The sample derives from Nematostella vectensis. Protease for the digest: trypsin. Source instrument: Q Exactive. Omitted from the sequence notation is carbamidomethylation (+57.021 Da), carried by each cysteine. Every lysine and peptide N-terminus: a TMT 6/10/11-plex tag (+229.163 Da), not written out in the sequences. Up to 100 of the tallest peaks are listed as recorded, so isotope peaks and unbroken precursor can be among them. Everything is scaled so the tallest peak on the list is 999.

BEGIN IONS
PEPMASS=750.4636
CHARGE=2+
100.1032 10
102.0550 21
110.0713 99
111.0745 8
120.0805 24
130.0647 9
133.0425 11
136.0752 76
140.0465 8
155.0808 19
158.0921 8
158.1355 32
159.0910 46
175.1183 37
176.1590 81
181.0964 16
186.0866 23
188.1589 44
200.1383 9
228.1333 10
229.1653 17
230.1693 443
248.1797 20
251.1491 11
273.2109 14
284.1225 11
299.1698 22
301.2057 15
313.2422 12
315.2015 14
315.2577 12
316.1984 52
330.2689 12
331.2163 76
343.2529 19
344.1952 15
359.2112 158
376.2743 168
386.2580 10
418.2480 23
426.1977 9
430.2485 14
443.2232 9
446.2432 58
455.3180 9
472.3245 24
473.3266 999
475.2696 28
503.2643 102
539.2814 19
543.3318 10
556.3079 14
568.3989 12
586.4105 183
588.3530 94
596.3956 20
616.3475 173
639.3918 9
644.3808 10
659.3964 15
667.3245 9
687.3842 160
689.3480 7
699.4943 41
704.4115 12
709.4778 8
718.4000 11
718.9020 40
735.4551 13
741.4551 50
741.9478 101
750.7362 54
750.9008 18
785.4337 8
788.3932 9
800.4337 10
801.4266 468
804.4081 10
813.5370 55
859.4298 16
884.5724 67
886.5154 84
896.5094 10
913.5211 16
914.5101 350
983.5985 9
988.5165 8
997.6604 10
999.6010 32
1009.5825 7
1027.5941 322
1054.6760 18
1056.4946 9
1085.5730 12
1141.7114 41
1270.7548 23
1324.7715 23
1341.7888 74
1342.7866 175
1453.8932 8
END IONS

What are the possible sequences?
{"ESGLANILPK": "99%"}

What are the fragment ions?
376.2743 y1, 473.3266 y2, 586.4105 y3, 699.4943 y4, 813.5370 y5, 884.5724 y6, 997.6604 y7, 1054.6760 y8, 1141.7114 y9, 359.2112 b1, 446.2432 b2, 503.2643 b3, 616.3475 b4, 687.3842 b5, 801.4266 b6, 914.5101 b7, 1027.5941 b8, 455.3180 y2-18, 568.3989 y3-18, 1009.5825 b8-18, 331.2163 a1, 418.2480 a2, 475.2696 a3, 588.3530 a4, 886.5154 a7, 999.6010 a8, 741.4551 parent-18^2+, 741.9478 parent-17^2+, 158.0921 int(AN-28), 186.0866 int(AN), 200.1383 int(NI-28), 228.1333 int(NI), 299.1698 int(LAN), 102.0550 imm E, 230.1693 tag ion

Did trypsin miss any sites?
The peptide contains none.

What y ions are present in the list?
y1, y2, y3, y4, y5, y6, y7, y8 and y9.

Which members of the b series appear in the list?
b1, b2, b3, b4, b5, b6, b7 and b8.

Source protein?
SMB domain-containing protein (NEMVEDRAFT_v1g226328, A7RLY4), residues 148 to 157.